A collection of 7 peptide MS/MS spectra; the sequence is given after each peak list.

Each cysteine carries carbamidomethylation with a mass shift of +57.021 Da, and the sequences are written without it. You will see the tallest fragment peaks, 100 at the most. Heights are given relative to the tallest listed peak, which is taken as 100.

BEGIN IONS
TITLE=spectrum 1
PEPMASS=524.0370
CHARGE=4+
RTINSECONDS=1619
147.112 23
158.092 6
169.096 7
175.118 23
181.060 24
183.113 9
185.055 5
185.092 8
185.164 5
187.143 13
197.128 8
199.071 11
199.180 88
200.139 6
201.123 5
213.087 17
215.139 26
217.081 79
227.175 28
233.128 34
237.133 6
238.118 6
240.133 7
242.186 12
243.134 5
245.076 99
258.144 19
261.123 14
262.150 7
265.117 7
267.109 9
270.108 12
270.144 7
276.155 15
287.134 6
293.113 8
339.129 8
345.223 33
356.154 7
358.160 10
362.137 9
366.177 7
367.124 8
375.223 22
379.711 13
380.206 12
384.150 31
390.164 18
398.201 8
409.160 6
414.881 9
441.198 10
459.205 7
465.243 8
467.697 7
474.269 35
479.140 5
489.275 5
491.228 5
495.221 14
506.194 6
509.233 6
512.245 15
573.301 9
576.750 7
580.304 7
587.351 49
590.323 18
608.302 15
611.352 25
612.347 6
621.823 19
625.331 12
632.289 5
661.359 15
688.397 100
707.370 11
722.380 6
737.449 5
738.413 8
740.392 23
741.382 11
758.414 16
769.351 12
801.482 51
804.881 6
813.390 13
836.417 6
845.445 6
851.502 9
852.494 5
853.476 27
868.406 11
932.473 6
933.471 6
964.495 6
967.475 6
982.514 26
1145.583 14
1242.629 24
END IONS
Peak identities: 147.112 (y1); 199.180 (a2); 227.175 (b2); 258.144 (y2-H2O); 270.108 (int. PDG); 276.155 (y2); 366.177 (int. EHV); 375.223 (y3); 384.150 (int. PDGN); 390.164 (int. PYE); 398.201 (int. KPDG); 414.881 (y10+++); 465.243 (int. EHVV); 509.233 (int. EIEH); 573.301 (y9++); 611.352 (y5); 621.823 (y10++); 632.289 (int. PYEIE); 722.380 (y6-H2O); 737.449 (b7); 740.392 (y6); 769.351 (int. PYEIEH); 804.881 (y14-NH3++); 813.390 (y14++); 851.502 (b8); 853.476 (y7); 964.495 (y8-H2O); 982.514 (y8); 1145.583 (y9); 1242.629 (y10)
Top candidate: LLIKPDGNPYEIEHVVEK
ID confidence: 99%
Competing matches: -
Chemical formula: C96H153N23O29; Mass error: -0.7 ppm; Share of listed intensity explained: 33%; Measured neutral mass: 2092.119 Da

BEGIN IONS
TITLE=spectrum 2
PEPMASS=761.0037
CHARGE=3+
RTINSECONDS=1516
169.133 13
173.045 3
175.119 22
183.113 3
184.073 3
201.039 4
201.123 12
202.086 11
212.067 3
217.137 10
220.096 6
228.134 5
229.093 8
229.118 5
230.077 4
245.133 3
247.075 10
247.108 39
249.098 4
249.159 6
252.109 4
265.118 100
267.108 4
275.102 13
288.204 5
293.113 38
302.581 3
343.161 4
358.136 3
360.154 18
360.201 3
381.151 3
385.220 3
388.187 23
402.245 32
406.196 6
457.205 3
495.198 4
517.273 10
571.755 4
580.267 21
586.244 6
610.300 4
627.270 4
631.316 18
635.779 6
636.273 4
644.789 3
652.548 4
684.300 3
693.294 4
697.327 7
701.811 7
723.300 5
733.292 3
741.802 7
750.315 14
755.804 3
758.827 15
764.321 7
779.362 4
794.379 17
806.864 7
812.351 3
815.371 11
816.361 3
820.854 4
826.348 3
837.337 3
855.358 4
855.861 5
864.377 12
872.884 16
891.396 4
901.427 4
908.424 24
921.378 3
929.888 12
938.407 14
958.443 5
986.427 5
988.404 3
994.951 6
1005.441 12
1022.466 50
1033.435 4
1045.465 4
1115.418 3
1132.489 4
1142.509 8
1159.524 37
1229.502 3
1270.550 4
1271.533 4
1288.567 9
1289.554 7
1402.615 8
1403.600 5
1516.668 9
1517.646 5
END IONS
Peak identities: 175.119 (y1); 201.123 (int. DI-CO); 217.137 (int. LM-CO); 228.134 (int. IN); 229.093 (int. NN); 229.118 (int. DI); 230.077 (int. ND); 245.133 (int. LM); 247.075 (int. MD); 249.098 (int. EH-H2O); 252.109 (int. HN); 265.118 (a2); 267.108 (int. EH); 275.102 (b2-H2O); 288.204 (y2); 293.113 (b2); 343.161 (int. DIN); 358.136 (int. NNE); 381.151 (int. NEH); 385.220 (y3-NH3); 388.187 (b3-H2O); 402.245 (y3); 406.196 (b3); 457.205 (int. DINN); 495.198 (int. NNEH); 517.273 (y4); 571.755 (y9-NH3++); 580.267 (y9++); 631.316 (y5); 635.779 (y10-H2O++); 636.273 (y10-NH3++); 644.789 (y10++); 693.294 (y11-NH3++); 701.811 (y11++); 750.315 (y12-NH3++); 758.827 (y12++); 794.379 (y6); 806.864 (y13-NH3++); 815.371 (y13++); 864.377 (y14-NH3++); 872.884 (y14++); 891.396 (y7-NH3); 908.424 (y7); 929.888 (y15-NH3++); 938.407 (y15++); 986.427 (y16-NH3++); 988.404 (b16-H2O++); 994.951 (y16++); 1005.441 (y8-NH3); 1022.466 (y8); 1142.509 (y9-NH3); 1159.524 (y9); 1270.550 (y10-H2O); 1271.533 (y10-NH3); 1288.567 (y10); 1402.615 (y11); 1516.668 (y12)
Top candidate: EYLMDINNEHNNYNDNIR
ID confidence: 99%
Competing matches: -
Chemical formula: C95H141N29O35S; Mass error: +1.2 ppm; Share of listed intensity explained: 74%; Measured neutral mass: 2279.989 Da

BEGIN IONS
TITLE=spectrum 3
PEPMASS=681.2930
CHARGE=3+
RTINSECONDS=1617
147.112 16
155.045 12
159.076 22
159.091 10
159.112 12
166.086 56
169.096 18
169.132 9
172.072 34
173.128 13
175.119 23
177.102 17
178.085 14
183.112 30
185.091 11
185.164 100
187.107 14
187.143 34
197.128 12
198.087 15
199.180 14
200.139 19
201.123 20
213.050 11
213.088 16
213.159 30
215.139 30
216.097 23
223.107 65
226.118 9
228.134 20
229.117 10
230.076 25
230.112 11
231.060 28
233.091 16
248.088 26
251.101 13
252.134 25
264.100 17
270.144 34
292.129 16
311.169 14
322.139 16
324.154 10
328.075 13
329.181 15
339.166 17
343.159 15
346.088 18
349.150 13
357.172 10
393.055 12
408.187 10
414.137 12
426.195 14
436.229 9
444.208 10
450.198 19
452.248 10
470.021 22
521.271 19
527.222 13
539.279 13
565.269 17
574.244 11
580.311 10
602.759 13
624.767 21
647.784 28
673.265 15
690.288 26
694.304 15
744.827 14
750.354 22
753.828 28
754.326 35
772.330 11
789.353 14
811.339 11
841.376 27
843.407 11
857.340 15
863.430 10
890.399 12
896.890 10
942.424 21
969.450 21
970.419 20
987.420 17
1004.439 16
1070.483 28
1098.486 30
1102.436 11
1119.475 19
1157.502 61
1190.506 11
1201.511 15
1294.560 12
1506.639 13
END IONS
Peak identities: 175.119 (y1); 223.107 (a2); 233.091 (b2-H2O); 251.101 (b2); 436.229 (y3); 565.269 (y4); 647.784 (y10++); 694.304 (y5); 744.827 (y12-H2O++); 753.828 (y12++); 754.326 (y12++ isotope); 811.339 (y13++); 841.376 (y6); 969.450 (y7); 1157.502 (y9); 1201.511 (b11); 1294.560 (y10); 1506.639 (y12)
Top candidate: YSVADPDHGMQFEEFNR
ID confidence: 99%
Competing matches: -
Chemical formula: C89H124N24O30S; Mass error: -3.1 ppm; Share of listed intensity explained: 22%; Measured neutral mass: 2040.857 Da

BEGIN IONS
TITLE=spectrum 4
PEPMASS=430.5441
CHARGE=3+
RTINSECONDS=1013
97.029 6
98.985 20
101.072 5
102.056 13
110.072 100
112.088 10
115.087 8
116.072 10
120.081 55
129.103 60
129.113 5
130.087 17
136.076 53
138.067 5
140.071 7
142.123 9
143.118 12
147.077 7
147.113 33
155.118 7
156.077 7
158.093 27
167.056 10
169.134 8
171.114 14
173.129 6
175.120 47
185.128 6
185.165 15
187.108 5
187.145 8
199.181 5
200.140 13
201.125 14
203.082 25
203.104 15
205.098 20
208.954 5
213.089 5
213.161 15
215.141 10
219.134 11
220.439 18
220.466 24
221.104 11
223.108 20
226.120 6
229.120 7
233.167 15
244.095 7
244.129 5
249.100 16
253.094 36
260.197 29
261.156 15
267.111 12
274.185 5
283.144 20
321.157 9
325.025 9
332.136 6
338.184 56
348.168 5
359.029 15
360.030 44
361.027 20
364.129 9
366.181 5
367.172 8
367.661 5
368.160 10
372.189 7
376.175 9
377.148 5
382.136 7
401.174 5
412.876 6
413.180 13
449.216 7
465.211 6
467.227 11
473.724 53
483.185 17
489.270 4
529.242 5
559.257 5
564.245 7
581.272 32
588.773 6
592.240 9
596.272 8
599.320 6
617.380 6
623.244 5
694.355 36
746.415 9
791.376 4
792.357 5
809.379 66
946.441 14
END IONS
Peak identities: 102.056 (E immonium); 110.072 (H immonium); 112.088 (R-NH3 immonium); 129.113 (R immonium); 136.076 (Y immonium); 158.093 (y1-NH3); 175.120 (y1); 187.145 (a2); 215.141 (b2); 321.157 (y2-NH3); 338.184 (y2); 364.129 (int. EHD-H2O); 366.181 (int. HDI); 368.160 (int. TEH); 382.136 (int. EHD); 449.216 (y3-H2O); 465.211 (y7-NH3++); 467.227 (y3); 473.724 (y7++); 483.185 (int. TEHD); 529.242 (y8-H2O++); 564.245 (y4-NH3); 581.272 (y4); 588.773 (y9++); 596.272 (b5); 694.355 (y5); 791.376 (y6-H2O); 792.357 (y6-NH3); 809.379 (y6); 946.441 (y7)
Top candidate: ITEHDINEYR
ID confidence: 99%
Competing matches: -
Chemical formula: C55H84N16O20; Mass error: +4.4 ppm; Share of listed intensity explained: 42%; Measured neutral mass: 1288.610 Da

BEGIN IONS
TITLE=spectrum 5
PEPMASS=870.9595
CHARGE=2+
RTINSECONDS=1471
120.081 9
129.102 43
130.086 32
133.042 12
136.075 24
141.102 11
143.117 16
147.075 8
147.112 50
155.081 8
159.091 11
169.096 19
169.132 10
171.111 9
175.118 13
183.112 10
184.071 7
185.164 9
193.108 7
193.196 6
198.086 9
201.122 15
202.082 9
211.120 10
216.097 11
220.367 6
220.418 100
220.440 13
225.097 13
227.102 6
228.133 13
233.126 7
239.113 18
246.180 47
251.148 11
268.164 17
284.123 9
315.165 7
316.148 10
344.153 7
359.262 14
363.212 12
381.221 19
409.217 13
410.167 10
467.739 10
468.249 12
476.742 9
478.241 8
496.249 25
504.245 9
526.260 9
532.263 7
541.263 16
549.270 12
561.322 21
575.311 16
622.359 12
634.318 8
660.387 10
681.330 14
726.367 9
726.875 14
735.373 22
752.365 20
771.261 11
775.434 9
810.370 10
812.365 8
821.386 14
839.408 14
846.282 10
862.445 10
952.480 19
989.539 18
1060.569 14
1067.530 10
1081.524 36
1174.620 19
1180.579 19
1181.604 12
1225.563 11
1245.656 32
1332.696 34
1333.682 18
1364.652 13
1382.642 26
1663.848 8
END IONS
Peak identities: 129.102 (y1-H2O); 130.086 (y1-NH3); 143.117 (a2); 147.112 (y1); 171.111 (b2); 183.112 (int. SL-H2O); 201.122 (int. SL); 211.120 (int. TH-CO); 225.097 (int. HS); 239.113 (int. TH); 246.180 (y2); 316.148 (int. EVS); 344.153 (int. SANA); 359.262 (y3); 381.221 (a4); 409.217 (b4); 467.739 (b10-H2O++); 476.742 (b10++); 478.241 (b5-H2O); 496.249 (b5); 532.263 (b11-H2O++); 541.263 (b11++); 549.270 (b6-H2O); 561.322 (y5); 634.318 (b13++); 660.387 (y6); 681.330 (b7); 726.367 (y14-H2O++); 726.875 (y14-NH3++); 735.373 (y14++); 752.365 (b8); 821.386 (b9-H2O); 839.408 (b9); 862.445 (prec-NH3++); 952.480 (b10); 989.539 (y9); 1060.569 (y10); 1081.524 (b11); 1174.620 (y11); 1180.579 (b12); 1245.656 (y12); 1332.696 (y13); 1364.652 (b14-H2O); 1382.642 (b14)
Top candidate: GLTHSANASLEVSDIVK
ID confidence: 99%
Competing matches: -
Chemical formula: C74H125N21O27; Mass error: -0.5 ppm; Share of listed intensity explained: 59%; Measured neutral mass: 1739.904 Da

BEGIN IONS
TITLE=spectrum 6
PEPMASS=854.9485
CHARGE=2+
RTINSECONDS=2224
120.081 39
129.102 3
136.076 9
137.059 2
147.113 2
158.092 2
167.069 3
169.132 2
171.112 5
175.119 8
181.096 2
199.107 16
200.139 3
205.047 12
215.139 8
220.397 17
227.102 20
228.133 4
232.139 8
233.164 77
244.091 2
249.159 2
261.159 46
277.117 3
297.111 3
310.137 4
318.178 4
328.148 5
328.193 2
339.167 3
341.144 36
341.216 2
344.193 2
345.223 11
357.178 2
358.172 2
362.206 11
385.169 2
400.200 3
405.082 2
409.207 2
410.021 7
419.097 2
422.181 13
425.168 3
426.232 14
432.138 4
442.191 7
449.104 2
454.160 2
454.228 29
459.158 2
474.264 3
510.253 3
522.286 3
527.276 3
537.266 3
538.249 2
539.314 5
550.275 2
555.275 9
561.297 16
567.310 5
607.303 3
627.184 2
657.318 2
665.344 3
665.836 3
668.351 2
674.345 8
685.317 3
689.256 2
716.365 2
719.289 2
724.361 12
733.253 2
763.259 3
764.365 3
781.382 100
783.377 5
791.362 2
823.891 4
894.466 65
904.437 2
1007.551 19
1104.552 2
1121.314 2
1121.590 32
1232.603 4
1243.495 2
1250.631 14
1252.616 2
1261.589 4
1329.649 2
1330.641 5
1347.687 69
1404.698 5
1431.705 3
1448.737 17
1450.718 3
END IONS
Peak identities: 120.081 (F immonium); 136.076 (Y immonium); 158.092 (y1-NH3); 171.112 (int. IG); 175.119 (y1); 181.096 (int. TP-H2O); 199.107 (int. TP); 200.139 (int. NL-CO); 215.139 (int. IT); 227.102 (int. PE); 228.133 (int. NL); 232.139 (y2); 233.164 (a2); 244.091 (int. EN); 261.159 (b2); 310.137 (int. TPE-H2O); 328.148 (int. TPE); 328.193 (y3-NH3); 339.167 (int. ENL-H2O); 341.144 (int. PEN); 341.216 (int. NLI); 344.193 (b3-H2O); 345.223 (y3); 357.178 (int. ENL); 362.206 (b3); 442.191 (int. TPEN); 454.228 (int. PENL); 474.264 (y4); 561.297 (y5); 567.310 (int. PENLI); 665.344 (y12-H2O++); 665.836 (y12-NH3++); 674.345 (y12++); 685.317 (b6-NH3); 724.361 (y6); 781.382 (y7); 894.466 (y8); 1007.551 (y9); 1121.590 (y10); 1250.631 (y11); 1347.687 (y12); 1431.705 (y13-NH3); 1448.737 (y13)
Top candidate: FITPENLIGYSEIGR
ID confidence: 99%
Competing matches: -
Chemical formula: C78H121N19O24; Mass error: -0.4 ppm; Share of listed intensity explained: 78%; Measured neutral mass: 1707.882 Da

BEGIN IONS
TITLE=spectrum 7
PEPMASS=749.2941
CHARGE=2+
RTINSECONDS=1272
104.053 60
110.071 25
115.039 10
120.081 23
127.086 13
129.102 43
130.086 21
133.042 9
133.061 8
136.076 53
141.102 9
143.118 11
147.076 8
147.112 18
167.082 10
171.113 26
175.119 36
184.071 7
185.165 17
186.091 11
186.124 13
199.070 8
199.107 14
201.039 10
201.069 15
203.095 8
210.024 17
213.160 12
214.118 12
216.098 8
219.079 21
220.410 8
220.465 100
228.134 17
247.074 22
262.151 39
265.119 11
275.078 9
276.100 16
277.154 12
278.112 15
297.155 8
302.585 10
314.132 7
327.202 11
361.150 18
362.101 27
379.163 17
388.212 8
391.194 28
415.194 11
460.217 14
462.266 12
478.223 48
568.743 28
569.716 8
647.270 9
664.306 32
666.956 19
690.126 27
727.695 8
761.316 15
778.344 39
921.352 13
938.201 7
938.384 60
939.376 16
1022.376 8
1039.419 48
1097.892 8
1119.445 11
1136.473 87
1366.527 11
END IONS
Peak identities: 104.053 (M immonium); 133.042 (C(cam) immonium); 171.113 (int. PT-CO); 175.119 (y1); 199.107 (int. PT); 219.079 (a2); 247.074 (b2); 262.151 (y2); 275.078 (int. CN); 314.132 (int. DPT); 362.101 (b3); 391.194 (y3); 460.217 (y4-H2O); 478.223 (y4); 568.743 (y9++); 647.270 (y5-NH3); 664.306 (y5); 761.316 (y6-NH3); 778.344 (y6); 921.352 (y7-NH3); 938.384 (y7); 1039.419 (y8); 1119.445 (y9-NH3); 1136.473 (y9); 1366.527 (y11)
Top candidate: MDDPTCNWSESR
ID confidence: 99%
Competing matches: -
Chemical formula: C59H88N18O24S2; Mass error: +5.1 ppm; Share of listed intensity explained: 48%; Measured neutral mass: 1496.574 Da

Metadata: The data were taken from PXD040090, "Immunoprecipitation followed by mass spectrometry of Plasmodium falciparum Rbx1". In terms of species, the sample is from Plasmodium falciparum 3D7. Experimental condition: genotype: episomal PfRbx1-myc expression; treatment: Myc-Trap immunoprecipitation; extract: anti-Myc immunoprecipitate eluate. The protease used was trypsin. Acquired on Q Exactive HF with HCD.